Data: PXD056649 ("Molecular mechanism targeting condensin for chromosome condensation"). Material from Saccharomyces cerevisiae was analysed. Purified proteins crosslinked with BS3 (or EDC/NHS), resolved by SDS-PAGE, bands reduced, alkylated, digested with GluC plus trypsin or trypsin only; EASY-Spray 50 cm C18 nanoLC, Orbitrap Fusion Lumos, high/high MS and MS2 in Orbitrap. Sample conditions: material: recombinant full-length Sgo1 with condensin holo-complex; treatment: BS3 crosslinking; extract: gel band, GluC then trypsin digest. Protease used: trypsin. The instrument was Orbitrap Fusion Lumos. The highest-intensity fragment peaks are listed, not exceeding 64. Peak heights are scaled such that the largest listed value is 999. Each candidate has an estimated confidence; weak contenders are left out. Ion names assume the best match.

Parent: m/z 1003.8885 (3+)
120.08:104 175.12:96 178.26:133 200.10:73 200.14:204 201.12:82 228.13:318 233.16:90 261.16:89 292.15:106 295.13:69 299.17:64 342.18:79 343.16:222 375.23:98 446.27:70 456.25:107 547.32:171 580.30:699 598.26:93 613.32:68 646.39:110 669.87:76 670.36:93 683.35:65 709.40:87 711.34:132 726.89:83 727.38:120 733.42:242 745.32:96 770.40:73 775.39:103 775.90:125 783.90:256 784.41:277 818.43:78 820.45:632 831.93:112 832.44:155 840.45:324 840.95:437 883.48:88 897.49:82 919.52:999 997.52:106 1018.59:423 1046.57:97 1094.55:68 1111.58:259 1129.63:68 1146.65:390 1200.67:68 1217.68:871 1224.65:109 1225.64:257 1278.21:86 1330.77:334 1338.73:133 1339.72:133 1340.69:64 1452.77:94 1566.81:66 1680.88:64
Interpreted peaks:
* 919.52 = y9
* 1217.68 = y12
* 820.45 = y8
* 840.95 = b15^2 isotope
* 1018.59 = y10
* 1146.65 = y11
* 1330.77 = y13
* 840.45 = b15^2
* 228.13 = b2
* 784.41 = b14^2 isotope
* 1225.64 = b11
* 783.90 = b14^2
* 733.42 = y7
* 343.16 = b3
* 200.14 = a2
* 547.32 = y5
* 832.44 = b15-17^2 isotope
* 1339.72 = b12 isotope
* 1338.73 = b12
* 775.90 = b14-17^2 isotope
* 727.38 = b13^2 isotope
* 831.93 = b15-17^2
* 646.39 = y6
* 456.25 = b4
* 120.08 = imm F
* 775.39 = b14-17^2
* 375.23 = y3
* 175.12 = y1
* 1452.77 = b13
* 670.36 = b12^2 isotope
* 709.40 = b6
* 726.89 = b13^2
* 201.12 = internal VT
* 342.18 = internal NLN
* 669.87 = b12^2
* 200.10 = internal AQ
* 446.27 = y4
* 613.32 = b11^2
* 1200.67 = y12-17
* 1129.63 = y11-17
* 1566.81 = b14
* 299.17 = internal ANL
Peptide matches:
  NLDIPRPSFANLNNLIAQVVSSVTASLR, 0.99
PTMs: none
Calculated monoisotopic mass: 3008.6407 Da
Error: +1.0 ppm
Share of listed intensity explained: 76%
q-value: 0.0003
Measured neutral mass: 3008.644 Da